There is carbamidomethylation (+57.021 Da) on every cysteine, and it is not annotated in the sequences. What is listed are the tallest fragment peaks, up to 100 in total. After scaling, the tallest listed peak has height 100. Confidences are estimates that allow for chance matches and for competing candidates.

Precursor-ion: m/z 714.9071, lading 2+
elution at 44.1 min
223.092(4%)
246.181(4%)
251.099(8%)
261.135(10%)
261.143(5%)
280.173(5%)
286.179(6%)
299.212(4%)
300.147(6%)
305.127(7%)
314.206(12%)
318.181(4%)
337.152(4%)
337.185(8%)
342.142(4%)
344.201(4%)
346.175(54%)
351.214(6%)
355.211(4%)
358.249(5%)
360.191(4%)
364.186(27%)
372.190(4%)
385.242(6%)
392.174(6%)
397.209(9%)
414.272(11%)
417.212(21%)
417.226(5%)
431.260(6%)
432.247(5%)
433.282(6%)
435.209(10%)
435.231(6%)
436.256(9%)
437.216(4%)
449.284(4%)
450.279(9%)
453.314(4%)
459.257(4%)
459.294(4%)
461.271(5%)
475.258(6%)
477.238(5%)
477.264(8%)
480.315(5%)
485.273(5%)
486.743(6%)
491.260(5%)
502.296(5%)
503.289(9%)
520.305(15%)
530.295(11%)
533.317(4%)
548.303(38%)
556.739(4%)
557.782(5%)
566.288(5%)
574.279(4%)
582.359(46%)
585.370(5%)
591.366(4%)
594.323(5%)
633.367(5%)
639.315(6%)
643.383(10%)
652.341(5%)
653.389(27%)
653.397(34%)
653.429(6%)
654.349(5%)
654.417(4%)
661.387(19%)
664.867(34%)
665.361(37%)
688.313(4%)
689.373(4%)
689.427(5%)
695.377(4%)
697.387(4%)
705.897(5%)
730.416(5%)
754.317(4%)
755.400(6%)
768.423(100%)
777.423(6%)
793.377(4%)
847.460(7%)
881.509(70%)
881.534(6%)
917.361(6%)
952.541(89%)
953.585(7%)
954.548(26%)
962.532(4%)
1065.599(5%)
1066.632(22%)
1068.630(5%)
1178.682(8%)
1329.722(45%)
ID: YSLLAIDAPAPAVK (confidence 99%)
Elemental formula: C67H109N15O19 | Error: -1.9 ppm | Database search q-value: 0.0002 | Organism: Caulobacter vibrioides | Precursor neutral mass: 1427.800 Da | Residues the ladder does not order: P9-A10, P11-A12, V13-K14
Annotation: 246.18 [y2+]; 251.10 [b2+]; 314.21 [int(SLL)]; 337.19 [int(APAP)]; 346.18 [b3-H2O+]; 364.19 [b3+]; 385.24 [int(SLLA)]; 397.21 [int(IDAP)]; 414.27 [y4+]; 432.25 [y9-H2O++]; 436.26 [int(PAPAV)]; 459.26 [b4-H2O+]; 477.26 [b4+]; 530.30 [b5-H2O+]; 533.32 [y11++]; 548.30 [b5+]; 582.36 [y6+]; 633.37 [y13++]; 643.38 [b6-H2O+]; 653.40 [y7+]; 661.39 [b6+]; 705.90 [prec-H2O++]; 768.42 [y8+]; 847.46 [b8+]; 881.51 [y9+]; 952.54 [y10+]

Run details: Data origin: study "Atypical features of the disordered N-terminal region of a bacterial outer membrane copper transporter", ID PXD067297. The sample was prepared from Caulobacter vibrioides NA1000. Experimental condition: strain: NA1000; medium: PYE. The proteins had been digested by trypsin. Which instrument? timsTOF Pro.